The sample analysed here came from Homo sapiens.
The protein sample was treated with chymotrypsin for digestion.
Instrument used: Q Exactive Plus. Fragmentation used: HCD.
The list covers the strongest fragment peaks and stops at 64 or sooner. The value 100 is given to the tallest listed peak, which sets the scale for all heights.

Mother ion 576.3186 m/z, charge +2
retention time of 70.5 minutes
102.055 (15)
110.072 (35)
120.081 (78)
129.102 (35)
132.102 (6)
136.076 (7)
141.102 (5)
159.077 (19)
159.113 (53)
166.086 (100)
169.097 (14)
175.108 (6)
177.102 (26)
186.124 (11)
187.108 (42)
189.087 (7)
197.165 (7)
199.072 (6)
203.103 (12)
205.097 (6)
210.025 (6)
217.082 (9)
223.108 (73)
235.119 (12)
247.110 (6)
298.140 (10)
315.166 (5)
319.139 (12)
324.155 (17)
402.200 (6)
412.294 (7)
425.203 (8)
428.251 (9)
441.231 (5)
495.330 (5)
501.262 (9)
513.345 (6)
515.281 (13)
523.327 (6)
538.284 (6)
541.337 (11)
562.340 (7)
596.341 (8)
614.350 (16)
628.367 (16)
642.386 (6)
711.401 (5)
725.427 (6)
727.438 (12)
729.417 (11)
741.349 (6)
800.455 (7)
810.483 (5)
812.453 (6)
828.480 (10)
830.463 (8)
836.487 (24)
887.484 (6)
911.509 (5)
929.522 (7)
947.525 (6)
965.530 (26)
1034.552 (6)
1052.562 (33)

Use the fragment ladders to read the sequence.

Neutral mass 1150.623 Da (precursor m/z 576.3186, 2+).

In the y series, reading runs from the C-terminus and begins at water plus a proton (19.018):
y1 166.086: +147.068 = F
y2 223.108: +57.022 = G
y3 324.155: +101.047 = T
y4 425.203: +101.048 = T
y5 538.284: +113.081 = L/I
y(n) 836.487: +298.203 = a gap (residues unknown)
y(n) 965.530: +129.043 = E
y(n) 1052.562: +87.032 = S
Whole peptide (MH+) minus the last y ion: 99.07 = V

The b series is read from the N-terminus and starts from a proton (1.007):
b2 187.108: +186.101 = possibly S + V (order not shown)
b(n) 501.262: +314.154 = possibly Q + W (order not shown)
b(n) 614.350: +113.088 = L/I
b(n) 727.438: +113.088 = L/I
b(n) 828.480: +101.042 = T
b(n) 929.522: +101.042 = T
Last b -> MH+ - H2O (whole peptide): 204.10 = possibly F + G (order not shown)

The complement of y 836.487 lies 185.11 from b 501.262: possibly G + K (order not shown)

Result: VSE(185.11 Da)LLTTGF, incomplete where a mass is shown. Each L may be isoleucine.

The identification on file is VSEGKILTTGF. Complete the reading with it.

Gap 185.11 -> GK (185.116)
Whole peptide: calculated 1150.623 Da, measured 1150.623.

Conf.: 0.99
Annotation:
  166.086 y1
  223.108 y2
  324.155 y3
  425.203 y4
  538.284 y5
  836.487 y8
  965.530 y9
  1052.562 y10
  187.108 b2
  501.262 b5
  614.350 b6
  727.438 b7
  828.480 b8
  929.522 b9
  205.097 y2-H2O
  947.525 y9-H2O
  1034.552 y10-H2O
  169.097 b2-H2O
  298.140 b3-H2O
  596.341 b6-H2O
  159.113 a2
  159.077 int. TG
  175.108 int. TT-CO
  186.124 int. GK
  189.087 int. SE-CO
  199.072 int. SE-H2O
  203.103 int. TT
  217.082 int. SE
  315.166 int. EGK
  402.200 int. SEGK
  412.294 int. GKIL
  428.251 int. EGKI
  102.055 imm(E)
  120.081 imm(F)